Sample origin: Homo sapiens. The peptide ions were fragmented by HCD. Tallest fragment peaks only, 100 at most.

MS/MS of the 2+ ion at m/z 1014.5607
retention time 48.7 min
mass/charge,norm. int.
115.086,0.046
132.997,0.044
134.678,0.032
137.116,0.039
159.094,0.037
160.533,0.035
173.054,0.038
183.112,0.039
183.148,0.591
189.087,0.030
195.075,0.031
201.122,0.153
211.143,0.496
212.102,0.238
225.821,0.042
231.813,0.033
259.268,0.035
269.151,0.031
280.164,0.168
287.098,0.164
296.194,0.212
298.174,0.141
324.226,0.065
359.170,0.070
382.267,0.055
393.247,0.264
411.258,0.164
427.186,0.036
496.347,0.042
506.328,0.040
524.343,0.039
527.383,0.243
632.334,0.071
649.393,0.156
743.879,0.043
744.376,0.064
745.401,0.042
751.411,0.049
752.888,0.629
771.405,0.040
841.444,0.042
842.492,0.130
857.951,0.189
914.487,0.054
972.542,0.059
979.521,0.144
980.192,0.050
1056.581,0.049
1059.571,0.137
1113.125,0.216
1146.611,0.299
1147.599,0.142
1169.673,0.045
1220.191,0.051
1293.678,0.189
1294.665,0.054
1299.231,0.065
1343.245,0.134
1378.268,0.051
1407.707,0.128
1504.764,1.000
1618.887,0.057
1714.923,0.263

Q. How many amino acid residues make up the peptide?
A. It has 18 residues.

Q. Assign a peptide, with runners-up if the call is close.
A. {"ISLPLPNFSSLNLRETNL": "99%"}

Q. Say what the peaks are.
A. 183.112 b2-H2O, 183.148 internal-LP-CO, 201.122 b2, 211.143 internal-LP, 212.102 internal-PN, 280.164 internal-SLP-H2O, 296.194 b3-H2O, 298.174 internal-SLP, 324.226 internal-LPL, 359.170 internal-PNF, 393.247 b4-H2O, 411.258 b4, 496.347 a5, 506.328 b5-H2O, 524.343 b5, 632.334 y5, 743.879 y13-H2O++, 744.376 y13-NH3++, 752.888 y13++, 841.444 y7-H2O, 857.951 y15++, 914.487 y16++, 972.542 y8, 1056.581 b10, 1059.571 y9, 1146.611 y10, 1169.673 b11, 1293.678 y11, 1407.707 y12, 1504.764 y13, 1714.923 y15

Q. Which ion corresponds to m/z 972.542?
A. That's y8 at m/z 972.542, in other words the last 8 residues (LNLRETNL), charge 1+.

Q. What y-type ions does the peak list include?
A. y5, y8, y9, y10, y11, y12, y13, y15 and y16.